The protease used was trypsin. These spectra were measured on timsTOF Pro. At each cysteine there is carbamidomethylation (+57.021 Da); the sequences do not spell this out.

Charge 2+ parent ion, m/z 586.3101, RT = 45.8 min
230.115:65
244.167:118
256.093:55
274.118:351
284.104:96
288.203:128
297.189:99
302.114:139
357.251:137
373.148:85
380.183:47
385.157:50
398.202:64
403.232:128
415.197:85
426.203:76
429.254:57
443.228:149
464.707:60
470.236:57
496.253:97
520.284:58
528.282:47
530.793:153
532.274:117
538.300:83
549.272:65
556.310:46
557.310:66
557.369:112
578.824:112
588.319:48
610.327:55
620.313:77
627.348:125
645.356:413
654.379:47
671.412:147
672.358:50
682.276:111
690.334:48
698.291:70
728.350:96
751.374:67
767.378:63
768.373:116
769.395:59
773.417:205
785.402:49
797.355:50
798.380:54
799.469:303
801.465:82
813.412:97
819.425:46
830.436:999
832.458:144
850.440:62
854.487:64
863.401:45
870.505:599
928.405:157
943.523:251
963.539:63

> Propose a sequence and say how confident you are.
DWAQNTVIPK, very high, 99%

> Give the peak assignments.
{"y8": 870.505, "a2": 274.118, "y7": 799.469, "QNTV internal": 443.228, "y6": 671.412, "b2": 302.114, "y3": 357.251, "y2": 244.167, "y5": 557.369, "b2-H2O": 284.104, "AQNT internal": 415.197, "b3": 373.148, "b6-H2O": 698.291, "y9-NH3++": 520.284, "b7-H2O": 797.355, "y6-NH3": 654.379}
Probable second peptide in the scan: AGTLGQLEDLR/2 at m/z 586.82, with b3 230.115, y2 288.203, y3 403.232, b6 528.282, y4 532.274, y5 645.356, y6 773.417, y7 830.436, y8 943.523